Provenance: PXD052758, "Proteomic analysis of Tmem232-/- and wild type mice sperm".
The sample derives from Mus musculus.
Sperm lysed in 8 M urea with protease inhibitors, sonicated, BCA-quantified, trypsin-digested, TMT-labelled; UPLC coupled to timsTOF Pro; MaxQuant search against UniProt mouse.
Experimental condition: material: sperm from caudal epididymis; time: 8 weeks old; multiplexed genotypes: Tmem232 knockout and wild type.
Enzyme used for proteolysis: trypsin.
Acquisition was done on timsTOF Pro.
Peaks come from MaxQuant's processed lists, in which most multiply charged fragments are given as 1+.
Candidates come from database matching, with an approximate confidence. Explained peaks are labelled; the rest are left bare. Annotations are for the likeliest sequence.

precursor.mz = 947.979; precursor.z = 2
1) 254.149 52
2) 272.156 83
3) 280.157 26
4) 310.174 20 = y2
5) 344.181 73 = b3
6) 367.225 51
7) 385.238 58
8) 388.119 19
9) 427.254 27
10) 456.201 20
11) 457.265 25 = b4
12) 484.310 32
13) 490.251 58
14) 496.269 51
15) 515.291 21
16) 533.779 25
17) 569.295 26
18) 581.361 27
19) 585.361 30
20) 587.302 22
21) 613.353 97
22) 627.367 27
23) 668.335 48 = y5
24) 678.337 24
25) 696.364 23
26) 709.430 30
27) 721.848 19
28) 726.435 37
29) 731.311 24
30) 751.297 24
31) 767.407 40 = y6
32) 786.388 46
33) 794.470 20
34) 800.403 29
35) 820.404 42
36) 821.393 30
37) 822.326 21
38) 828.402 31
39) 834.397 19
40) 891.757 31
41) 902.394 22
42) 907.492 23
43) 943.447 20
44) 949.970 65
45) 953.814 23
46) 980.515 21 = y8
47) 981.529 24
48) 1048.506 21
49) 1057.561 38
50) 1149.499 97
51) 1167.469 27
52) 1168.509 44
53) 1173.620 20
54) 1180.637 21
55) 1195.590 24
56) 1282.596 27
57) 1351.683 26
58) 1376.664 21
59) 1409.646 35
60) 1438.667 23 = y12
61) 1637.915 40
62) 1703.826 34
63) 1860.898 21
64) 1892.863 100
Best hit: IETLEEEANVVVQMYK (90%)
Modifications: none
Elemental formula: C83H135N19O29S
Share of listed intensity explained: 11%
Bonds covered: 6 of 15
From protein: Dynein, axonemal, heavy chain 6 (Dnah6, E9Q0B6)
Protein positions: 740-755
Taxon: Mus musculus
Order not fixed by the main ion series: I1-T3, E5-A8, N9-V10, V12-M14, Y15-K16